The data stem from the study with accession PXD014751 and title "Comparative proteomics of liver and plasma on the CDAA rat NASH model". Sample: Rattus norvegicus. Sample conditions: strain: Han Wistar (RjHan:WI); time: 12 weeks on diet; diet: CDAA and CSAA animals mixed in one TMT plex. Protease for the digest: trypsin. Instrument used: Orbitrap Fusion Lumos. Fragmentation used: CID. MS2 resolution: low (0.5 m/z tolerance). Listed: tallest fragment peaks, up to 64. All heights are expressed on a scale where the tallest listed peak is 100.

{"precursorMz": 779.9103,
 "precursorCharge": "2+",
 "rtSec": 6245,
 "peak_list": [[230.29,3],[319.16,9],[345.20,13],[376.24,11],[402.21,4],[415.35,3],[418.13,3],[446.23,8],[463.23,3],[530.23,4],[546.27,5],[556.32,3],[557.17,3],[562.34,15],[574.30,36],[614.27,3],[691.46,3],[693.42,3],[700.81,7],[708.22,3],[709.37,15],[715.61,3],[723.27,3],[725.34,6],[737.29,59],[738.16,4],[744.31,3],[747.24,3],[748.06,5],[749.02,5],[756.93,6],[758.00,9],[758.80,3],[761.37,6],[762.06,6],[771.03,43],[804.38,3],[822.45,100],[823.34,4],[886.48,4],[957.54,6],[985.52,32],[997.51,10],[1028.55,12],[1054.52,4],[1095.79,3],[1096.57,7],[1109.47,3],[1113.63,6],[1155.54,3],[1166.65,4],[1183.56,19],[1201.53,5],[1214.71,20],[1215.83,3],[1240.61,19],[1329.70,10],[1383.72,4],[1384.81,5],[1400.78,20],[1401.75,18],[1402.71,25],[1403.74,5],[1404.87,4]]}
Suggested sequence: (tmt)-DTQYPYGEK(tmt), high, 99%
Modifications: a TMT 6/10/11-plex tag on the N-terminus and a TMT 6/10/11-plex tag on K9; Elemental formula: C65[13C]8H109N13[15N]2O22; Bonds covered: 8 of 8; Protein match: Endoplasmic reticulum resident protein 29 (Erp29, P52555); Residues: 61-69; Protein's organism: Rattus norvegicus; Residues whose order the peaks leave open: none
Peaks accounted for:
- 345.20: b1
- 376.24: y1
- 446.23: b2
- 546.27: a3
- 556.32: b3-H2O
- 562.34: y3
- 574.30: b3
- 709.37: a4
- 725.34: y4
- 737.29: b4
- 738.16: b4 M+1
- 771.03: parent-H2O++
- 804.38: y5-H2O
- 822.45: y5
- 823.34: y5 M+1
- 985.52: y6
- 997.51: b6
- 1054.52: b7
- 1096.57: y7-NH3
- 1113.63: y7
- 1155.54: a8
- 1166.65: b8-NH3
- 1183.56: b8
- 1214.71: y8
- 1215.83: y8 M+1